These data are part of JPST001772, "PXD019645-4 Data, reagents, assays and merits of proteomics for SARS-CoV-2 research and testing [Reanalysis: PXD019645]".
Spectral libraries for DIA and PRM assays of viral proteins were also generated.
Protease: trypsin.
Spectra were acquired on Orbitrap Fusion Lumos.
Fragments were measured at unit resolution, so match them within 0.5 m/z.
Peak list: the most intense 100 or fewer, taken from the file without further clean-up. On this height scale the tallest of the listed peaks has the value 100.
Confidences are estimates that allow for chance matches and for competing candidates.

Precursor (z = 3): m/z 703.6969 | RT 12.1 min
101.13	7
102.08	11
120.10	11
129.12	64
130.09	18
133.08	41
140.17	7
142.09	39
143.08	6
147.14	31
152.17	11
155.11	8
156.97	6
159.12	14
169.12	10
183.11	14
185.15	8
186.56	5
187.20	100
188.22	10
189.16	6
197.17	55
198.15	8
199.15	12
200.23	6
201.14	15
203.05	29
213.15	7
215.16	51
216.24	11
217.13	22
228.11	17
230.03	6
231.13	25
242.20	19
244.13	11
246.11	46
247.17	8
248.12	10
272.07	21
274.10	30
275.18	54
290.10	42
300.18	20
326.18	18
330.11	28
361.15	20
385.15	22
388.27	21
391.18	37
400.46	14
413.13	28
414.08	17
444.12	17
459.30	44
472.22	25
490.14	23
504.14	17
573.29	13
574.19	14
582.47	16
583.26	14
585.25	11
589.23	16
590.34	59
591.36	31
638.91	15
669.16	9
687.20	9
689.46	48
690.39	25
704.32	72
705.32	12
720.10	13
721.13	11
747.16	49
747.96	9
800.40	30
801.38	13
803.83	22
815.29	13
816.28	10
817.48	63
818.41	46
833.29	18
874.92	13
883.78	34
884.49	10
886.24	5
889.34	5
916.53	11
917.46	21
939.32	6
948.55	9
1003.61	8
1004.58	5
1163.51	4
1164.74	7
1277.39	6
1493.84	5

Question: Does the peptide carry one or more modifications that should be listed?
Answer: Yes, modified as follows: carbamidomethylation on C4 and carbamidomethylation on C9.

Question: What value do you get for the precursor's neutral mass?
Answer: The expression (m/z − 1.00728) × 3 evaluates to 2108.069 Da.

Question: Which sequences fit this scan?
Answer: ITEC[+57.0215]LSELC[+57.0215]SVQVMALKK
Estimated probability: 0.99

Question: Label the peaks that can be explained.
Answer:
- 129.12: y1-H2O
- 147.14: y1
- 187.20: a2
- 197.17: b2-H2O
- 215.16: b2
- 230.03: y4++
- 275.18: y2
- 326.18: b3-H2O
- 388.27: y3
- 459.30: y4
- 504.14: b4
- 573.29: y5-NH3 or y10-H2O++
- 582.47: y10++
- 590.34: y5
- 638.91: y11++
- 689.46: y6
- 690.39: y6 isotope
- 747.16: y13++
- 803.83: y14++
- 815.29: b7-H2O
- 817.48: y7
- 833.29: b7
- 883.78: y15++
- 916.53: y8
- 1003.61: y9
- 1004.58: y9 isotope
- 1163.51: y10

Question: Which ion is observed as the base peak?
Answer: m/z 187.20, ion a2, the first 2 residues (IT), charge 1+, minus CO.

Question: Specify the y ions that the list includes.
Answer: y1, y2, y3, y4, y5, y6, y7, y8, y9, y10, y11, y13, y14 and y15.

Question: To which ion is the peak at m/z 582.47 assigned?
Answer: m/z 582.47 is labelled y10++, which refers to the last 10 residues (CSVQVMALKK), charge 2+.